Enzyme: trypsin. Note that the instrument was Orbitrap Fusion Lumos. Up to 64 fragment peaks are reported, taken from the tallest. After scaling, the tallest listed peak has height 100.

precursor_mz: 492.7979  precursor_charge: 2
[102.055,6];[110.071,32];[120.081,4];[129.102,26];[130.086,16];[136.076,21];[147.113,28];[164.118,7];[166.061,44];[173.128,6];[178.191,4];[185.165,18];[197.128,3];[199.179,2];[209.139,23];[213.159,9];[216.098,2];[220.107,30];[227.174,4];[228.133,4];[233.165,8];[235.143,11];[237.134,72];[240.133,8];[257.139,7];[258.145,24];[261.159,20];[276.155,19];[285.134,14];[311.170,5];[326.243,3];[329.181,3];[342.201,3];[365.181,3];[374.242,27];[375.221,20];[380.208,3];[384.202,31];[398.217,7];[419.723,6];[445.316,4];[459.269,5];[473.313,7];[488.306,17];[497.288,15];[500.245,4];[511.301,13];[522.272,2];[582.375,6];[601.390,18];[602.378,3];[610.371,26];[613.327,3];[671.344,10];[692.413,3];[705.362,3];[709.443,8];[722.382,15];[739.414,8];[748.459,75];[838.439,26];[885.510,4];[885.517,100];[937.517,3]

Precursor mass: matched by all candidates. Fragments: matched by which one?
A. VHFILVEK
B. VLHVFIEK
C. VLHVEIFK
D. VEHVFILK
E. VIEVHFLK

The peptide is VHFILVEK (A).

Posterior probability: 99%
Marked peaks: imm E = 102.055 | imm H = 110.071 | imm F = 120.081 | y1-18 = 129.102 | y1-17 = 130.086 | y1 = 147.113 | int(LV-28) = 185.165 | int(IL-28) = 199.179 | a2 = 209.139 | int(LV) = 213.159 | int(IL) = 227.174 | int(FI-28) = 233.165 | b2 = 237.134 | int(HF-28) = 257.139 | y2-18 = 258.145 | int(FI) = 261.159 | y2 = 276.155 | int(HF) = 285.134 | int(ILV) = 326.243 | int(LVE) = 342.201 | int(FIL) = 374.242 | y3 = 375.221 | b3 = 384.202 | int(HFI) = 398.217 | int(FILV) = 473.313 | y4 = 488.306 | b4 = 497.288 | int(HFIL) = 511.301 | a5 = 582.375 | y5 = 601.390 | b5 = 610.371 | b6 = 709.443 | y6 = 748.459 | y7 = 885.517